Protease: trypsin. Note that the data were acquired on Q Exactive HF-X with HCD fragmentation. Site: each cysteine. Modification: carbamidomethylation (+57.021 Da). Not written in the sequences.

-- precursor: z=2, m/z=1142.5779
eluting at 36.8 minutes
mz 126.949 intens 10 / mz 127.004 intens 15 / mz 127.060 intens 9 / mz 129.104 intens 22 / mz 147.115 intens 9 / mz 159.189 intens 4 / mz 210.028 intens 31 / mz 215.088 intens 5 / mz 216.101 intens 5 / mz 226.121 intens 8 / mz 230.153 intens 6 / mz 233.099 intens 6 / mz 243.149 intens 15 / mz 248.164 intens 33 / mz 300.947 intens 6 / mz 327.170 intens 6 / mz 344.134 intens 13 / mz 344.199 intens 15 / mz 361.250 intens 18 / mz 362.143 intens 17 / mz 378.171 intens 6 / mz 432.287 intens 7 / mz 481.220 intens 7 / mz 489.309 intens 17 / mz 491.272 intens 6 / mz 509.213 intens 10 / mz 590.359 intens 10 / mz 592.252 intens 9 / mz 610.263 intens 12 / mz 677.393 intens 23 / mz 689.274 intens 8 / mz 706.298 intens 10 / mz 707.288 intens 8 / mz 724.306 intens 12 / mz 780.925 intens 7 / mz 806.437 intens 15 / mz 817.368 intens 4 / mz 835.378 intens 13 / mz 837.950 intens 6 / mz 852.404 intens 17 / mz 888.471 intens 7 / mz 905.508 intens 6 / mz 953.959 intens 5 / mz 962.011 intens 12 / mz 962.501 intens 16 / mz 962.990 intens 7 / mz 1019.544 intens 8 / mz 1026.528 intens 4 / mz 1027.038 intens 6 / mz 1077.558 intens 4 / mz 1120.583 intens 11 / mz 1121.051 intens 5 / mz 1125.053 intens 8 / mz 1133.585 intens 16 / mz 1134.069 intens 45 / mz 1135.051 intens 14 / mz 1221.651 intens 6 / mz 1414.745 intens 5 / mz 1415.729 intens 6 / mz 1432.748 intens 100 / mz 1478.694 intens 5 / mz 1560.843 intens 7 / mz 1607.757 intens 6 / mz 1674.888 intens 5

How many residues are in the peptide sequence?
21 residues in total.

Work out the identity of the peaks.
147.115 y1
248.164 y2
361.250 y3
432.287 y4
489.309 y5
590.359 y6
677.393 y7
806.437 y8
905.508 y9
1019.544 y10
1221.651 y12
1432.748 y14
1560.843 y15
780.925 y15(2+)
1674.888 y16
837.950 y16(2+)
888.471 y17(2+)
962.011 y18(2+)
1026.528 y19(2+)
233.099 b2
362.143 b3
509.213 b4
610.263 b5
724.306 b6
852.404 b7
1607.757 b14
129.104 y1-H2O
230.153 y2-H2O
1414.745 y14-H2O
1415.729 y14-NH3
215.088 b2-H2O
344.134 b3-H2O
592.252 b5-H2O
706.298 b6-H2O
835.378 b7-NH3
481.220 a4
1134.069 precursor-NH3(2+)
216.101 internal TN
243.149 internal NK
344.199 internal TNK
378.171 internal TEF
1027.038 y19(2+) 13C

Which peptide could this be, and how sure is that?
MTEFTNKPNTTNVESTGAITK
How sure: firm
Other contenders: none close